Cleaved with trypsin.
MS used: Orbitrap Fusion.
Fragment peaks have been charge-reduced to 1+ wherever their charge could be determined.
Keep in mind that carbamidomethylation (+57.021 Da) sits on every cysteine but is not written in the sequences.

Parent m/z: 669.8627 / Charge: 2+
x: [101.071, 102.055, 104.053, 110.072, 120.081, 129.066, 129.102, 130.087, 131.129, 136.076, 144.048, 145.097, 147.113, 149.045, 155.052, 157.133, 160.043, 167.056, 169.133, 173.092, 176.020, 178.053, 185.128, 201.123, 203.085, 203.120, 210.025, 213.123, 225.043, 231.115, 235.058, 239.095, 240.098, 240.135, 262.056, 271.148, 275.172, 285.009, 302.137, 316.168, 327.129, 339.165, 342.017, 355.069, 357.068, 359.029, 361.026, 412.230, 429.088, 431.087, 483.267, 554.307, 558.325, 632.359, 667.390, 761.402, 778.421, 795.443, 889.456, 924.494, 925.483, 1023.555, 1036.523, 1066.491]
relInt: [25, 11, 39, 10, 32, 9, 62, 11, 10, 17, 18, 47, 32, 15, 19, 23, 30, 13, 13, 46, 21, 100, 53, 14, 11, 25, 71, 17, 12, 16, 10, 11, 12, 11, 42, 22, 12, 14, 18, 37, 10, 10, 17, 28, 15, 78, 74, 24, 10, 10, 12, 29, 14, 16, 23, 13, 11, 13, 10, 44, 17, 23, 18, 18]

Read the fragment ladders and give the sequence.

For the precursor at m/z 669.8627 in charge state 2+, the neutral mass is 1337.711 Da.

y ladder as read from the C-terminus, with water plus a proton (19.018) as the base:
y1 147.113: +128.095 = K
y ion 275.172: +128.059 = a mass that would fit Q, or A + G
y ion 412.230: +137.058 = H
y ion 483.267: +71.037 = A
y ion 554.307: +71.040 = A
y ion 667.390: +113.083 = L/I
y ion 795.443: +128.053 = Q
y ion 924.494: +129.051 = E
y ion 1023.555: +99.061 = V
Step from the last y ion to MH+: 315.16 = an unassigned stretch

b fragments, read from the N-terminus, starting with one proton (1.007):
b2 185.128: +184.121 = a mass that would fit A + L/I
b3 316.168: +131.040 = M

Sequence with mass gaps: (184.121 Da)MVEQLAAH(128.059 Da)K. I and L are not distinguished.

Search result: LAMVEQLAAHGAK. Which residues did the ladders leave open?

184.121 Da is LA, whose residues add up to 184.121.
128.059 Da is GA, whose residues add up to 128.059.
Its calculated mass is 1337.713 Da, and the precursor gives 1337.711.

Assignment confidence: 99%
Peak labels: 129.102 = y1-H2O; 185.128 = b2; 924.494 = y9; 104.053 = imm(M); 316.168 = b3; 147.113 = y1; 554.307 = y6; 101.071 = imm(Q); 412.230 = y4; 157.133 = a2; 1023.555 = y10; 667.390 = y7; 201.123 = y2-NH3; 795.443 = y8; 483.267 = y5; 275.172 = y3; 102.055 = imm(E); 130.087 = y1-NH3; 778.421 = y8-NH3; 110.072 = imm(H)